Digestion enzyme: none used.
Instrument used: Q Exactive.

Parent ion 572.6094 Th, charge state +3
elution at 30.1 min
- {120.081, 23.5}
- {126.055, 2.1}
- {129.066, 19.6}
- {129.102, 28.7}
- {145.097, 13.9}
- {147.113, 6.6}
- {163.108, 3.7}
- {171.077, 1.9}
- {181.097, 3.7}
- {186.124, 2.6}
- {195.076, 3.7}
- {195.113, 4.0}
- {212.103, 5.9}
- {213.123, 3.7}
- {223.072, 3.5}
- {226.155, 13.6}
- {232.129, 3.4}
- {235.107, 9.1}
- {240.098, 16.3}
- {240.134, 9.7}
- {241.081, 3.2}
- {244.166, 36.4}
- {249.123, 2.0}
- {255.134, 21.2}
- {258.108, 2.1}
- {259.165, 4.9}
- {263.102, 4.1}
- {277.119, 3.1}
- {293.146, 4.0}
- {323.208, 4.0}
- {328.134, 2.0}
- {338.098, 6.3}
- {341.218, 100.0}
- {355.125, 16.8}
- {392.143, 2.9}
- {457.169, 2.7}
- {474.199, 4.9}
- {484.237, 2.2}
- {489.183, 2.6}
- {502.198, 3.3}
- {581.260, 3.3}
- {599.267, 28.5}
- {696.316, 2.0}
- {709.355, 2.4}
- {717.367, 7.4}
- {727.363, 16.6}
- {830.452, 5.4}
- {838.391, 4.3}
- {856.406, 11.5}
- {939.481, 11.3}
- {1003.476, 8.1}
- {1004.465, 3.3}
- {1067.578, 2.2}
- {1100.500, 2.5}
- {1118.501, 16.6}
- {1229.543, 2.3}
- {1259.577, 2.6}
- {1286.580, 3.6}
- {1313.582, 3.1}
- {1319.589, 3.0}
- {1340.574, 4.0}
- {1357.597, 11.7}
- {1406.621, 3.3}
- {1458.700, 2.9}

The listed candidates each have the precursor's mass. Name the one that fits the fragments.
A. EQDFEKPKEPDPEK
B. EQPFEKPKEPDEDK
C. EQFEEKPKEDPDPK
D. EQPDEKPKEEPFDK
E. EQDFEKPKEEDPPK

Option E, EQDFEKPKEEDPPK.

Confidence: confident
Annotated peaks: imm(F) 120.081, y1-H2O 129.102, y1 147.113, int(PP) 195.113, y2-H2O 226.155, int(DF-CO) 235.107, b2-H2O 240.098, b2-NH3 241.081, y2 244.166, int(FE-CO) 249.123, b2 258.108, int(DF) 263.102, int(FE) 277.119, y5^2+ 293.146, y3-H2O 323.208, y3 341.218, b3-H2O 355.125, int(DFE) 392.143, int(PKEE) 484.237, b4-H2O 502.198, int(PKEED) 599.267, y6-H2O 696.316, y8 939.481, y9 1067.578, b11-H2O 1357.597, y12 1458.700